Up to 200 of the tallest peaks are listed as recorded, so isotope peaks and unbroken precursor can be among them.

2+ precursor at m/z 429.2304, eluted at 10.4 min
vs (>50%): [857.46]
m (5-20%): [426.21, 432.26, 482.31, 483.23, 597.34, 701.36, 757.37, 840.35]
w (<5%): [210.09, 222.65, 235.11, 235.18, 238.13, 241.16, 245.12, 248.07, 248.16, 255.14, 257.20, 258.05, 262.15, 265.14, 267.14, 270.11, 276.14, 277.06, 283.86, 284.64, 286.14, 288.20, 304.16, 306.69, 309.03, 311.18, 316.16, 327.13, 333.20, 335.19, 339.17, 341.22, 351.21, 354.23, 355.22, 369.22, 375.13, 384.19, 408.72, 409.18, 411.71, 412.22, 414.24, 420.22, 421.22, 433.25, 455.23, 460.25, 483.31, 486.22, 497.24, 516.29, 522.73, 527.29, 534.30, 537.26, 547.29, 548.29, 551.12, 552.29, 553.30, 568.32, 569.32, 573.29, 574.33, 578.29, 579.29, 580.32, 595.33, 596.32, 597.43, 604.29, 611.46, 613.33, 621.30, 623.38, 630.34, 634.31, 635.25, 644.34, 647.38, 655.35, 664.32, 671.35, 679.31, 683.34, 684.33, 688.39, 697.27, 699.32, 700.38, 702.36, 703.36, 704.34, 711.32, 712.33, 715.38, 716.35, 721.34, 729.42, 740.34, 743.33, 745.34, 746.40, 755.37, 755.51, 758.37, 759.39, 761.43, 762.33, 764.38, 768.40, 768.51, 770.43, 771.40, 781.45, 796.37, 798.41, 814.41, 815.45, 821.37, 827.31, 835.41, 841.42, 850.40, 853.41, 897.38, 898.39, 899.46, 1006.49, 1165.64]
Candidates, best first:
1) RGPDGLSR	0.99
Modified residues: none; Molecular formula: C34H60N14O12; Calculated monoisotopic mass: 856.4515 Da; Matched intensity: 57%; Neutral mass: 856.446 Da; Peptide ends: one end was not made by the enzyme
Fragment assignments: 262.15: y2, 432.26: y4, 547.29: y5, 644.34: y6, 701.36: y7, 311.18: b3, 426.21: b4, 483.23: b5, 596.32: b6, 683.34: b7, 245.12: y2-NH3, 414.24: y4-H2O, 684.33: y7-NH3, 409.18: b4-NH3, 579.29: b6-NH3, 455.23: a5, 568.32: a6, 655.35: a7, 857.46: p, 270.11: int. GPD, 327.13: int. GPDG, 548.29: y5 isotope, 569.32: a6 isotope, 702.36: y7 isotope, 703.36: y7 2nd isotope

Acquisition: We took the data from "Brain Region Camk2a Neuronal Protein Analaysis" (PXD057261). Organism of origin: Mus musculus. Camk2a+ excitatory neurons in mice were labelled in vivo with a cell-type-specific BONCAT tool (mutant PheRS expressed under Camk2a-Cre), brain regions were dissected, and labelled nascent proteins were enriched and analysed by LC-MS. These runs compare cortex from a BONCAT transgenic mouse with a wild-type background control to identify labelled neuronal proteins. The sample: extract: BONCAT-labelled protein enrichment (DBCO beads). Digestion enzyme: trypsin. Instrument of acquisition: timsTOF Pro.